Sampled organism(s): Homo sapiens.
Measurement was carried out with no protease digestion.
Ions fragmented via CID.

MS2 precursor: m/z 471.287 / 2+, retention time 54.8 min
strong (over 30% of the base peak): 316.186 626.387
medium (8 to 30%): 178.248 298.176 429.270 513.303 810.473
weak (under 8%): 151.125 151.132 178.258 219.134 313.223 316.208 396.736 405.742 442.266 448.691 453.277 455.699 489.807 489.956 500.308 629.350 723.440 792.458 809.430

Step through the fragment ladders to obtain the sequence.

Precursor m/z 471.287, charge 2+, neutral mass 940.559 Da.

The y-ion series, read from the C-terminus, with a start of 19.018 (water plus a proton):
y2 219.134: +200.116 = a gap, perhaps L/I + S, or T + V
y3 316.186: +97.052 = P
y4 429.270: +113.084 = L/I
y5 500.308: +71.038 = A
y6 629.350: +129.042 = E
MH+ minus the last y ion: 312.22 = tentatively R + R

b ladder from the N-terminus, baseline proton = 1.007:
b? 313.223: +312.216 = tentatively R + R
b? 442.266: +129.043 = E
b? 513.303: +71.037 = A
b? 626.387: +113.084 = L/I
b? 723.440: +97.053 = P
b? 810.473: +87.033 = S
Taking water and the last b ion from MH+ leaves 113.08 = L/I

The steps fix <gap 312.216>EALPSL, where a mass stands for residues that they leave open. I and L are not distinguished.

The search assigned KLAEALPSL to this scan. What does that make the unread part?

312.216 Da is KLA, whose residues add up to 312.216.
The peptide's calculated mass is 940.559 Da.

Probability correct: 99%
Peak labels: b6 626.387, y3 316.186, b5 513.303, y3-H2O 298.176, y4 429.270, b8 810.473, b4 442.266, y2 219.134, b7 723.440, y5 500.308, b3 313.223, b8²⁺ 405.742, b8-H2O 792.458, y6 629.350, b8-H2O²⁺ 396.736